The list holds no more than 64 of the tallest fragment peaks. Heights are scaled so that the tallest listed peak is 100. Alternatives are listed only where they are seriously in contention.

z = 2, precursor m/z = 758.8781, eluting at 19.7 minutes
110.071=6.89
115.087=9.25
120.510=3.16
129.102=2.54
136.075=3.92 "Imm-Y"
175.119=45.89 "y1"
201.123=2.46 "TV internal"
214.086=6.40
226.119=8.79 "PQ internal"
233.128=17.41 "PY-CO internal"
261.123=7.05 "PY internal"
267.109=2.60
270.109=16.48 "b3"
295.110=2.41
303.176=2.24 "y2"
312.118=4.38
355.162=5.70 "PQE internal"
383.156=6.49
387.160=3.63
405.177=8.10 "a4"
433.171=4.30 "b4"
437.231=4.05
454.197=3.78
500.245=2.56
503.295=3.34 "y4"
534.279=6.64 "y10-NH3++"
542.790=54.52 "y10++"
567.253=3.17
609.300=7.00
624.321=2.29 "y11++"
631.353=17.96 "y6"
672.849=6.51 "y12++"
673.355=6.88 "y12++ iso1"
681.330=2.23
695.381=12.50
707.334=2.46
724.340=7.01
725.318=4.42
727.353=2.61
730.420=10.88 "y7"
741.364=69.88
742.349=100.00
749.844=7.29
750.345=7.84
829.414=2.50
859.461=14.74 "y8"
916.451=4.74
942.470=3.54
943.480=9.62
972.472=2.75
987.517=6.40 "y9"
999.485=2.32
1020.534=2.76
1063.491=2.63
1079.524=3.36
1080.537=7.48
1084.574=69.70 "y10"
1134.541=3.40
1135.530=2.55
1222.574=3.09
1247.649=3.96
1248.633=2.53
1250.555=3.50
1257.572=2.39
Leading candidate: GDPYPQEVGATVQR
Est. probability: 90%
Formula: C65H101N19O23
Monoisotopic mass: 1515.7318 Da
Share of listed intensity explained: 48%
Bond coverage: 10 of 13
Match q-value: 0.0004
Order not fixed by the main ion series: G1-D2, G9-A10, T11-V12

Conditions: The sample was sourced from Scophthalmus maximus. Recorded for this sample: material: liver lipid droplets; time: 48 hours post-injection; treatment: PBS injection (control). Proteins were subjected to digestion with trypsin. The mass spectrometer used was Q Exactive HF, with HCD as the fragmentation method.